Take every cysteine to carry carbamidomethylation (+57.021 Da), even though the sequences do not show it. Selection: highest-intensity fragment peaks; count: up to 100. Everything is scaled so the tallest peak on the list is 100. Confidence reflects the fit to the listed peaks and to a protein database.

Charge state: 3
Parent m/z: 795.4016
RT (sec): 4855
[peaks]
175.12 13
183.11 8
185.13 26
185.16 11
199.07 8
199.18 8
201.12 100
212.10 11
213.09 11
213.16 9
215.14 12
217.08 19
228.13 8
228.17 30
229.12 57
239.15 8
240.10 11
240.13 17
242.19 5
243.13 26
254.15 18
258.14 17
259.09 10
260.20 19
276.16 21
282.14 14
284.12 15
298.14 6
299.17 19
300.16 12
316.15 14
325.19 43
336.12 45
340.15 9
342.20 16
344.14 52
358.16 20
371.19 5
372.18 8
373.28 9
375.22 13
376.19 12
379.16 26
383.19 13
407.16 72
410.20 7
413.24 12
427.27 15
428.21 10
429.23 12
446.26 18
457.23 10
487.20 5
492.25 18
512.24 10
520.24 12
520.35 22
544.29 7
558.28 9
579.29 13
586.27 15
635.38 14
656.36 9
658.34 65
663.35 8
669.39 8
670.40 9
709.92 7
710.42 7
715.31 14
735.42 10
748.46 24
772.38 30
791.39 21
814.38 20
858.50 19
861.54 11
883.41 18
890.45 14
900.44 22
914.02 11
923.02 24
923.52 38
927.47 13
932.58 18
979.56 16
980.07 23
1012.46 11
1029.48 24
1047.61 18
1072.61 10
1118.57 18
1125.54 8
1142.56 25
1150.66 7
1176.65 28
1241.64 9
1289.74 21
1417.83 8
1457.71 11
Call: DLDLEQ(deam)VISEVLEQNPDAVEK [99%]
PTMs: deamidation on Q6
Calculated monoisotopic mass: 2383.1642 Da
Error: +7.9 ppm
Explained intensity: 42%
Backbone bonds with an ion: 16 of 20
Protein match: Aspartyl/glutamyl-tRNA(Asn/Gln) amidotransferase subunit B (gatB, B5Y6U9)
Protein positions: 412-432
Organism: Coprothermobacter proteolyticus
Residues whose order the peaks leave open: D1-L2, S9-E10, P16-D17, E20-K21
Ions assigned:
ion	m/z
y2	276.16
y3	375.22
y4	446.26
y6	658.34
y7	772.38
y8	900.44
y9	1029.48
y10	1142.56
y11	1241.64
y13	1457.71
b2	229.12
b3	344.14
b4	457.23
b5	586.27
b6	715.31
b7	814.38
b8	927.47
y2-H2O	258.14
y4-NH3	429.23
y8-NH3	883.41
y9-NH3	1012.46
b10-H2O	1125.54
a2	201.12
a3	316.15
a5	558.28
int(AVE-H2O)	282.14
int(PDA)	284.12
int(AVE)	300.16
int(DLE-H2O)	340.15
int(LDL)	342.20
int(DLE)	358.16
int(LEQ)	371.19
int(LEQ(deam))	372.18
int(PDAV)	383.19
int(DLEQ(deam))	487.20
int(PDAVE)	512.24

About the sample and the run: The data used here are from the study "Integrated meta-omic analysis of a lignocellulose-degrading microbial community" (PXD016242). The proteins had been digested by trypsin. Fragmentation by HCD; spectra measured on Q Exactive.